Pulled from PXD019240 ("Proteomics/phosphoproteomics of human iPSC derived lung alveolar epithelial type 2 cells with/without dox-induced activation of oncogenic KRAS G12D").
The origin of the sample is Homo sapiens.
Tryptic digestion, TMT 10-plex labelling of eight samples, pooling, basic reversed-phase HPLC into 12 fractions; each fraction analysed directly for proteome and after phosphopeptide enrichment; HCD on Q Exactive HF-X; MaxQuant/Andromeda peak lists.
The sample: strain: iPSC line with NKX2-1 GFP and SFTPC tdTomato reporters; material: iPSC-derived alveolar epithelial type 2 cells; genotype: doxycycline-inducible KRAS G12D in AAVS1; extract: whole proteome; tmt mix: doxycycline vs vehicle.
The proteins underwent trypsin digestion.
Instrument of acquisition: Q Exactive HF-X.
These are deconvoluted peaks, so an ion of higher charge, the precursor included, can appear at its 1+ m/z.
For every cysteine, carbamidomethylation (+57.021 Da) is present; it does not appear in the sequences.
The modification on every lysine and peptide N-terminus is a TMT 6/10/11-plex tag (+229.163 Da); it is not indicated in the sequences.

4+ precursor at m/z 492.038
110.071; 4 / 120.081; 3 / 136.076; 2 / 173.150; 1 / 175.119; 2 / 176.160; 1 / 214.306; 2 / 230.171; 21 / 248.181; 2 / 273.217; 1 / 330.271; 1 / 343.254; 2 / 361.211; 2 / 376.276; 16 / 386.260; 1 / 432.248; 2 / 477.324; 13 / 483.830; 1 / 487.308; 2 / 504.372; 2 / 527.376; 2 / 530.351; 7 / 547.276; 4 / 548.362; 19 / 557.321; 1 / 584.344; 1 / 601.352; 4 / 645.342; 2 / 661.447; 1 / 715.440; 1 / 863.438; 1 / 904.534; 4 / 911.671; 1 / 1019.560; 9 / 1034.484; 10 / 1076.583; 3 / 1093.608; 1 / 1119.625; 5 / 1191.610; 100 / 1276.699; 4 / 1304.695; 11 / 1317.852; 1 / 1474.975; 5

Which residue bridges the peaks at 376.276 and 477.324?
The step is 101.048; threonine (T) has residue mass 101.048 and matches it.

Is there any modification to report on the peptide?
Nope.

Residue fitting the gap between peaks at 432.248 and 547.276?
The gap is 115.028, which matches aspartate (D), residue mass 115.027.

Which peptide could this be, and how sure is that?
MADKDGDLIATK
Reliability: 99%

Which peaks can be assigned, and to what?
tag ion 230.171
b(1) 361.211
y(1) 376.276
b(2) 432.248
y(2) 477.324
y(3)-H2O 530.351
b(3) 547.276
y(3) 548.362
int. DKDG 645.342
y(4) 661.447
b(4) 904.534
b(5) 1019.560
b(6) 1076.583
b(7) 1191.610
a(8) 1276.699
b(8) 1304.695

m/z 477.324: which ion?
You are looking at y(2) at m/z 477.324, which corresponds to the last 2 residues (TK), charge 1+.

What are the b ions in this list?
b1, b2, b3, b4, b5, b6, b7 and b8.

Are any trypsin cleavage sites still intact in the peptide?
Count: 1. Location: after K4.